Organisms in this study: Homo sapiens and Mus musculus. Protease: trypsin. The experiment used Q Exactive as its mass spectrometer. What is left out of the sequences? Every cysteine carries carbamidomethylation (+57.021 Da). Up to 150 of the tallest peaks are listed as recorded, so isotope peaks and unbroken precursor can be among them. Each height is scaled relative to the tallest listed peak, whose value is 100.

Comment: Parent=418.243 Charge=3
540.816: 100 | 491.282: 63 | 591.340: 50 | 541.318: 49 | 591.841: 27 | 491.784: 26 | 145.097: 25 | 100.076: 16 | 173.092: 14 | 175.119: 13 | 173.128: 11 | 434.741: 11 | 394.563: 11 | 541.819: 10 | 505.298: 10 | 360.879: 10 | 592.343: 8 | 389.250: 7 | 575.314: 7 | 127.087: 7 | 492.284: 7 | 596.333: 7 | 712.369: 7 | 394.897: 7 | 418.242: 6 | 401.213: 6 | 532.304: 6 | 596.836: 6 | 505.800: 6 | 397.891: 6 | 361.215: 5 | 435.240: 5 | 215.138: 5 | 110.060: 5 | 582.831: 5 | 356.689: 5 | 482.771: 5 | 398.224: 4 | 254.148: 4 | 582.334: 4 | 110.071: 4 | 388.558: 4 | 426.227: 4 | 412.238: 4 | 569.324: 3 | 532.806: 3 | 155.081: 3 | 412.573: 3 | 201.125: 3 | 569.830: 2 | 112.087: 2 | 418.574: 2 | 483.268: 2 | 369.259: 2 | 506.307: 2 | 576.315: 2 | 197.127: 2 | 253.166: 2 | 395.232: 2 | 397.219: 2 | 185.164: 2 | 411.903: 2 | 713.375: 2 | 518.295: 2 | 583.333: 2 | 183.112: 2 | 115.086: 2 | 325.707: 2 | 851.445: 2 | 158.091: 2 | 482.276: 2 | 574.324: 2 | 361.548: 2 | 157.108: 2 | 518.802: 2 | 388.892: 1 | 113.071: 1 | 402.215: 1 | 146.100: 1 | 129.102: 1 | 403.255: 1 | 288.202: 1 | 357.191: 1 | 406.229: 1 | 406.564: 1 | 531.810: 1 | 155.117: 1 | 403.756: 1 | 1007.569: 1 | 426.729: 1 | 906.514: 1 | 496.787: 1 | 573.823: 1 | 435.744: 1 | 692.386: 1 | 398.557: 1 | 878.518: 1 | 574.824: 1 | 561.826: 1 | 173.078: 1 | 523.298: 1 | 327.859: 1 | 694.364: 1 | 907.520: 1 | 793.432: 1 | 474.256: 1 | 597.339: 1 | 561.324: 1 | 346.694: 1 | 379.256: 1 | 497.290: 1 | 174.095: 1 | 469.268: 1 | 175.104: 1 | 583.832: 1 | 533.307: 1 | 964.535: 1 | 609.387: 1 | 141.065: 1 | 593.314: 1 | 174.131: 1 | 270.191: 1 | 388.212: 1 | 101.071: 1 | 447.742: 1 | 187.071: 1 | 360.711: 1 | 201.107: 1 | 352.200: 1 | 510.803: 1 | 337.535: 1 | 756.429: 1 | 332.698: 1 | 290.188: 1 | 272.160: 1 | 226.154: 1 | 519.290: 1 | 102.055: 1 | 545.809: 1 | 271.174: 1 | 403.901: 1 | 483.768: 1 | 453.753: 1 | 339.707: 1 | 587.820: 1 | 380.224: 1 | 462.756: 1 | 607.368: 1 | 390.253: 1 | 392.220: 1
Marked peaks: y1 +R at 175.119; y2 +L at 288.202; y3 +T at 389.250; y4 +E at 518.295; y5 +G at 575.314; y6 +H at 712.369; y6^2+ at 356.689; y7^2+ +R at 434.741; y8^2+ +I at 491.282; y8^3+ at 327.859; y9^2+ +V at 540.816; y9^3+ at 360.879; y10^2+ +T at 591.340; y10^3+ at 394.563; b2 +AT at 173.092; b3 +V at 272.160; b5^2+ +IR at 271.174; b6^2+ +H at 339.707; y1-18 at 157.108; y1-17 at 158.091; y2-18 at 270.191; y6-18 at 694.364; y7-17 at 851.445; y7-17^2+ at 426.227; y8-17 at 964.535; y8-18^2+ at 482.276; y8-17^2+ at 482.771; y9-18^2+ at 531.810; y9-17^2+ at 532.304; y10-18^2+ at 582.334; y10-17^2+ at 582.831; b2-18 at 155.081; b3-18 at 254.148; b9-18^2+ at 474.256; a2 at 145.097; precursor-18^3+ at 412.238; precursor^3+ at 418.242; int TV-28 at 173.128; int TV-18 at 183.112; int GE at 187.071; int TL-18 at 197.127; int TV at 201.125; int TL at 215.138; int VIR at 369.259; Imm-E at 102.055; Imm-H at 110.071; Imm-R-17 at 112.087; a2 isotope at 146.100; b2 isotope at 174.095; int TV-28 isotope at 174.131; y6^2+ isotope at 357.191; y9^3+ isotope at 361.215; y9^3+ 2nd isotope at 361.548; y3 isotope at 390.253; y10^3+ isotope at 394.897; y10^3+ 2nd isotope at 395.232; precursor-18^3+ isotope at 412.573; precursor^3+ isotope at 418.574; y7-17^2+ isotope at 426.729; y7^2+ isotope at 435.240; y7^2+ 2nd isotope at 435.744; y8-17^2+ isotope at 483.268; y8-17^2+ 2nd isotope at 483.768; y8^2+ isotope at 491.784; y8^2+ 2nd isotope at 492.284; y9-17^2+ isotope at 532.806; y9-17^2+ 2nd isotope at 533.307; y9^2+ isotope at 541.318; y9^2+ 2nd isotope at 541.819; y5 isotope at 576.315; y10-17^2+ isotope at 583.333; y10-17^2+ 2nd isotope at 583.832; y10^2+ isotope at 591.841; y10^2+ 2nd isotope at 592.343; y6 isotope at 713.375
Candidate: ATVIRHGETLR
Certainty: 99%
Monoisotopic mass: 1251.7048 Da; Bond coverage: 10 of 10; Stretches of unproven order: none